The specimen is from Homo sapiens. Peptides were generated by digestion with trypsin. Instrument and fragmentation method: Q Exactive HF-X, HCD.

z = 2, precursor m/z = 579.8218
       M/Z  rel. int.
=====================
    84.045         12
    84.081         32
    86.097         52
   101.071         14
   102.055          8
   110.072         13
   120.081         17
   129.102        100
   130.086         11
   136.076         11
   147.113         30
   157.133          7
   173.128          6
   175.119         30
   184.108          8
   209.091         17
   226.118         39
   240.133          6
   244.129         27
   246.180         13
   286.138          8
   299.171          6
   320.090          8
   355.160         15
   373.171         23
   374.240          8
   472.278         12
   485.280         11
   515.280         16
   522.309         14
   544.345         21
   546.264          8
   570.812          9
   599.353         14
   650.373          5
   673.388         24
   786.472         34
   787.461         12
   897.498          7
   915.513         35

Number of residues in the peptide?
Peptide length = 10 residues.

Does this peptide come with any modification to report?
None to report.

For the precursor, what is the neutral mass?
1157.629 Da, obtained as 2 × (m/z − 1.00728).

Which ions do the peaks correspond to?
147.113 (y1) | 246.180 (y2) | 374.240 (y3) | 544.345 (y5) | 673.388 (y6) | 786.472 (y7) | 915.513 (y8) | 522.309 (y9(2+)) | 244.129 (b2) | 373.171 (b3) | 129.102 (y1-H2O) | 130.086 (y1-NH3) | 897.498 (y8-H2O) | 226.118 (b2-H2O) | 355.160 (b3-H2O) | 570.812 (p-H2O(2+)) | 299.171 (int. GLQ) | 84.045 (imm(E-H2O)) | 84.081 (imm(K-NH3)) | 86.097 (imm(L/I)) | 101.071 (imm(Q)) | 102.055 (imm(E))

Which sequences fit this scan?
DKELEGLQVK, 99%

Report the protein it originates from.
Alpha-taxilin (TXLNA, P40222), residues 454 to 463.

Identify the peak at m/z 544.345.
At m/z 544.345: y5, corresponding to the last 5 residues (GLQVK), charge 1+.

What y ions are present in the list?
y1, y2, y3, y5, y6, y7, y8 and y9.

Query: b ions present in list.
b2 and b3.